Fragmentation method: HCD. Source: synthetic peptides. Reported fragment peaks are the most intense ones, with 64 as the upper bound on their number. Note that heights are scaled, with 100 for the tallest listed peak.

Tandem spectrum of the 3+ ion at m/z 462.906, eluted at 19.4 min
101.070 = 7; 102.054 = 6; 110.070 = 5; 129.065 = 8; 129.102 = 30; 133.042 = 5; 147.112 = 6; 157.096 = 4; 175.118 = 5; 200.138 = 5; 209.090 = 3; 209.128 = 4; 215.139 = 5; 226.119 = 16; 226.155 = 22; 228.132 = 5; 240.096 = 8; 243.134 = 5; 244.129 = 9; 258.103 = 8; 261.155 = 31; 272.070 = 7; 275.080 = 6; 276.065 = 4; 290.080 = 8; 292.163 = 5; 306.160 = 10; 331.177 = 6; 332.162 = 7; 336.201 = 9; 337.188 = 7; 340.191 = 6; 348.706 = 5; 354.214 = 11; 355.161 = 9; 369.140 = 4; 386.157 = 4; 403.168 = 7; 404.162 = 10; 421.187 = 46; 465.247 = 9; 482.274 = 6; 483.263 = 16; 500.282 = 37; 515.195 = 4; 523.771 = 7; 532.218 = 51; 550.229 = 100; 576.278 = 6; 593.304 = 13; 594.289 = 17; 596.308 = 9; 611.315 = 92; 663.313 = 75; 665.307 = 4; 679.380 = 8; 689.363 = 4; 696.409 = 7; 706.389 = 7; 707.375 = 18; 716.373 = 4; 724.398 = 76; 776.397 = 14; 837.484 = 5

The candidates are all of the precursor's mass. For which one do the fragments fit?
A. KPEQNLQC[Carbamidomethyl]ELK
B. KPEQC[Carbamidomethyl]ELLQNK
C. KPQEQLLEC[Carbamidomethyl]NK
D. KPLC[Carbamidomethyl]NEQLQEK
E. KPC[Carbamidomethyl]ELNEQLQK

C = KPQEQLLEC[Carbamidomethyl]NK. Matched b and y ion counts: 3 for A, 4 for B, 13 for C, 2 for D and 2 for E.

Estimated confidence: 0.99
Ion assignments:
immonium Q: 101.070
immonium E: 102.054
y(1)-H2O: 129.102
immonium C(cam): 133.042
y(1): 147.112
b(2)-NH3: 209.128
internal-LE-CO: 215.139
internal-PQ: 226.119
b(2): 226.155
internal-LE: 243.134
y(2)-NH3: 244.129
y(2): 261.155
internal-EC[Carbamidomethyl]-H2O: 272.070
internal-C[Carbamidomethyl]N: 275.080
internal-EC[Carbamidomethyl]: 290.080
b(5) 2+: 306.160
y(5) 2+: 332.162
b(3)-H2O: 336.201
b(3)-NH3: 337.188
b(3): 354.214
internal-PQE: 355.161
y(3)-NH3: 404.162
y(3): 421.187
b(4)-H2O: 465.247
y(4)-H2O: 532.218
y(4): 550.229
b(5)-H2O: 593.304
b(5)-NH3: 594.289
internal-PQEQL: 596.308
b(5): 611.315
y(5): 663.313
b(6)-H2O: 706.389
b(6)-NH3: 707.375
b(6): 724.398
y(6): 776.397
b(7): 837.484